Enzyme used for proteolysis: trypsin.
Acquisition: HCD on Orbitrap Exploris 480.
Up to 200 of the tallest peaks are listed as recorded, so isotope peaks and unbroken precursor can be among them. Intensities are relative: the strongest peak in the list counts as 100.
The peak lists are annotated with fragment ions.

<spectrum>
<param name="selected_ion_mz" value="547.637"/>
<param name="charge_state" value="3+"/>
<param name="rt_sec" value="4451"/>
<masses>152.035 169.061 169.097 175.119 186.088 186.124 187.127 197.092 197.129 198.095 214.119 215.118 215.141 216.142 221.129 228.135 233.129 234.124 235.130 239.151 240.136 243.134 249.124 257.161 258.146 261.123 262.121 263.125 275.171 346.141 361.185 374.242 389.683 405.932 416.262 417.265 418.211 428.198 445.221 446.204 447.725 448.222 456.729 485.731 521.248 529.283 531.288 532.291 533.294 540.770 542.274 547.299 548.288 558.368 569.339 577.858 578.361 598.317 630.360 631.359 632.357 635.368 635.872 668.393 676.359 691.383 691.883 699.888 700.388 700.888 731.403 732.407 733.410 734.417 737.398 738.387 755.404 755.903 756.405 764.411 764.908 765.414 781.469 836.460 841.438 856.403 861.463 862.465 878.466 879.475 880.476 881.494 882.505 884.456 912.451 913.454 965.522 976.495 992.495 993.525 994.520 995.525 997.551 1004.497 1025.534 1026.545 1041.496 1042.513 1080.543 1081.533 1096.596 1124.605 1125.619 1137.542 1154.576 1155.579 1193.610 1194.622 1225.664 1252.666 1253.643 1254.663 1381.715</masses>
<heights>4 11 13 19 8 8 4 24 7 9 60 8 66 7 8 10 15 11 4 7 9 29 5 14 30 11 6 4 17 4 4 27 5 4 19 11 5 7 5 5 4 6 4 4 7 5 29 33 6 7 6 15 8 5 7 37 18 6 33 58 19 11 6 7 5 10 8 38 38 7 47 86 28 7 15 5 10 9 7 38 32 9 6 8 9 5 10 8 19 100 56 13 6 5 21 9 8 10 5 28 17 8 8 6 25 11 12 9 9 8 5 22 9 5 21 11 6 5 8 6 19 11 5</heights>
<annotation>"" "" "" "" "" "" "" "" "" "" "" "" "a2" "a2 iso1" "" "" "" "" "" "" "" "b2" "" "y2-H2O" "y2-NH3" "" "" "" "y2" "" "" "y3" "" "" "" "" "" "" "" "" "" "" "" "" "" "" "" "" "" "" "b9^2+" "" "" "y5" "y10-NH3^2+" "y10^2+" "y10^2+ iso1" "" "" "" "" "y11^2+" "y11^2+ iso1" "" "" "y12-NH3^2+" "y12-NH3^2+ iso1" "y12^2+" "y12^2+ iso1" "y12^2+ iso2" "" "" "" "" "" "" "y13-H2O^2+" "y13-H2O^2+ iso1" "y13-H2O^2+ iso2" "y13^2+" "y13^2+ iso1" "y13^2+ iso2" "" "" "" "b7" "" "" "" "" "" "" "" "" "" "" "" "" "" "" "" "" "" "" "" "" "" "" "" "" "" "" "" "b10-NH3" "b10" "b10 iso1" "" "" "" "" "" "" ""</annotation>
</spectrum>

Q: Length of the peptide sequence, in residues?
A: The peptide has 14 residues.

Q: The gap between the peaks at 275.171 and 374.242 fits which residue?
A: The step is 99.071; valine (V) has residue mass 99.068 and matches it.

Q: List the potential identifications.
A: LEEDVRNLNAIVQK
ID confidence: very high
Competing matches: none
Probably co-isolated: GQPYIDEVGTFKER, charge 3, m/z 546.94; its peaks: y1 = 175.119, b2 = 186.088, b4 = 446.204, y6 = 737.398, y7 = 836.460, y10 = 1193.610